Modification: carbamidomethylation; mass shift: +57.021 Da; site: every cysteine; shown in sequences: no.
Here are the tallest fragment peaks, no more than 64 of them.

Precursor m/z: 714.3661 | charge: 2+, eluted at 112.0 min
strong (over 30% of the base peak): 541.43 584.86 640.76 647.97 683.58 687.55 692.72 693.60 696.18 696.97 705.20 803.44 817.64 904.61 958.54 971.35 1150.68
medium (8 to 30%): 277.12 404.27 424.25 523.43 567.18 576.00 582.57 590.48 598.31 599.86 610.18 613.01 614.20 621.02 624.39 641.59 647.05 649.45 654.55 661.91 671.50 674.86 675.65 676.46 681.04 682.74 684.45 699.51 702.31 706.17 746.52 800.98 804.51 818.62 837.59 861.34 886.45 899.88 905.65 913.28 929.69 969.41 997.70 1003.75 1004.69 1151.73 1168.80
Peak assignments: nothing assigned
Top hit: no reliable match
Observed mass: 1426.718 Da

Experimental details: Taxonomy: Bacillus subtilis subsp. subtilis str. 168. Recorded for this sample: strain: 168 trp+; material: cells; extract: Lys-C digest; method: LTQ Orbitrap Elite, CID. Ions fragmented via CID. Low-resolution MS/MS; allow 0.5 m/z on fragment masses.